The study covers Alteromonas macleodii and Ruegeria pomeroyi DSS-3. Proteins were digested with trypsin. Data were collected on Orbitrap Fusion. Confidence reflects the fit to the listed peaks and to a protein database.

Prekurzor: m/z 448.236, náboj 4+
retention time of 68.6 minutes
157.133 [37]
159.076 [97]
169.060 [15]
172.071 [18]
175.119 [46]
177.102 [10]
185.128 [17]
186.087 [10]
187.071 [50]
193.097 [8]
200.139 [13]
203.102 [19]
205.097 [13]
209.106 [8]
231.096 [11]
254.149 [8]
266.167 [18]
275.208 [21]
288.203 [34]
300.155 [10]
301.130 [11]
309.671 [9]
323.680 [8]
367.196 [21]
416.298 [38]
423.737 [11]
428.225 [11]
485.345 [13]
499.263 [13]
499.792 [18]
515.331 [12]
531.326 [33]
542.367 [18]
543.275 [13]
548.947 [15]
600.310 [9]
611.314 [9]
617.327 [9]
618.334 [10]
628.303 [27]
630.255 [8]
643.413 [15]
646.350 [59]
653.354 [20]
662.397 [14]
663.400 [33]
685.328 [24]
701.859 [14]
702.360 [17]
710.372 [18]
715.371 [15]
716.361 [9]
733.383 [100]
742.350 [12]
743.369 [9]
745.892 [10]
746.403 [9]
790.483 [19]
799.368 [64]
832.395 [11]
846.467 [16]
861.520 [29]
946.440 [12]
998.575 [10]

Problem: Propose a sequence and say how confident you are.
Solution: {"DALANGSYHAFTGPLKK": "confident"}

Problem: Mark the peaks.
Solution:
275.208 → y2
485.345 → y4
542.367 → y5
643.413 → y6
790.483 → y7
861.520 → y8
998.575 → y9
499.792 → y9^2+
653.354 → y12^2+
710.372 → y13^2+
745.892 → y14^2+
187.071 → b2
300.155 → b3
701.859 → y13-NH3^2+
169.060 → b2-H2O
159.076 → a2
702.360 → y13-NH3^2+ isotope
Likely also present: FGVRDAEGNLSDDKLR [z=4] - y1 175.119, b2 205.097, y2 288.203, y3 416.298, y4 531.326, y5 646.350, y6 733.383, b8 832.395, y7 846.467, b9 946.440